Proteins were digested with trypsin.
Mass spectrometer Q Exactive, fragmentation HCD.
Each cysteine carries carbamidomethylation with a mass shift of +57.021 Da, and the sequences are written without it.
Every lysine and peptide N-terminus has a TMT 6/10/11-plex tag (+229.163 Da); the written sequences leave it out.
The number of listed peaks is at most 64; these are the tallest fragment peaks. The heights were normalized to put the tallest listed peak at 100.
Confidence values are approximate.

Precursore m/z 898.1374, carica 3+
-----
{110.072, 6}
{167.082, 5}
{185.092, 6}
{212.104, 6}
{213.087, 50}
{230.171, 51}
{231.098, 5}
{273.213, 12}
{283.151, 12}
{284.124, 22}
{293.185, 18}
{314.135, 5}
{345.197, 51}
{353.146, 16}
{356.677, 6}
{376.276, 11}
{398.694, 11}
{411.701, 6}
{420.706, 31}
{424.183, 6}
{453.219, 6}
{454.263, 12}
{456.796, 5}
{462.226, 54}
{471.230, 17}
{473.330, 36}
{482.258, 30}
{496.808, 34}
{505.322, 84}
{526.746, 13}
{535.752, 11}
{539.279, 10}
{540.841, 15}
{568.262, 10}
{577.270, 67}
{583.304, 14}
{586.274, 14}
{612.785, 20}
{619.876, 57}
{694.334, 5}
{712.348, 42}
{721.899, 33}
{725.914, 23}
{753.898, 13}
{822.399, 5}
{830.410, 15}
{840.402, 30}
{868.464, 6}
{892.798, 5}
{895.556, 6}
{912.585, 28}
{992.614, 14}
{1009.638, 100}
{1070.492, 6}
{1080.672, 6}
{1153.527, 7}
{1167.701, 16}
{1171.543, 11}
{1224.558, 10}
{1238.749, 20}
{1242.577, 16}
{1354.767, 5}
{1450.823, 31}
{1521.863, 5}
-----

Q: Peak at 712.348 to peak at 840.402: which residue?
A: They sit 128.054 apart, and that matches glutamine (Q) (residue mass 128.059).

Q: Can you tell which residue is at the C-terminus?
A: Lysine (K)

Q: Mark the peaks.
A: {"110.07": "Imm-H", "167.08": "internal PS-H2O", "185.09": "internal PS", "213.09": "internal PD", "230.17": "cleaved tag", "231.10": "internal TE", "283.15": "b3-H2O^2", "284.12": "internal APD", "345.20": "b1", "356.68": "b4^2", "376.28": "y1", "411.70": "b5-H2O^2", "420.71": "b5^2", "454.26": "a2", "456.80": "y6^2", "462.23": "b6-H2O^2", "471.23": "b6^2", "473.33": "y2", "482.26": "b2", "496.81": "y7-NH3^2", "505.32": "y7^2", "526.75": "b7-H2O^2", "535.75": "b7^2", "540.84": "y8^2", "577.27": "b8-H2O^2", "583.30": "b3", "586.27": "b8^2", "612.79": "b9-H2O^2", "619.88": "y10^2", "694.33": "b4-H2O", "712.35": "b4", "725.91": "y12^2", "822.40": "b5-H2O", "840.40": "b5", "895.56": "y6-NH3", "912.59": "y6", "992.61": "y7-NH3", "1009.64": "y7", "1070.49": "b7", "1080.67": "y8", "1153.53": "b8-H2O", "1167.70": "y9", "1171.54": "b8", "1238.75": "y10", "1242.58": "b9", "1450.82": "y12", "1521.86": "y13"}

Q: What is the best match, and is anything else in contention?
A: DHTEQTETAPDASAPPSVRPK, almost certain

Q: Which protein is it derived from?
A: (E3-independent) E2 ubiquitin-conjugating enzyme UBE2O (Ube2o, Q6ZPJ3), residues 1211 to 1231.

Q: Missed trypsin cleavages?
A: Count: 0.

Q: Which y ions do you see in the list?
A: y1, y2, y6, y7, y8, y9, y10, y12 and y13.

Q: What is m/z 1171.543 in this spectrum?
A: The peak at m/z 1171.543 is assigned to b8, which represents the first 8 residues (DHTEQTET), charge 1+.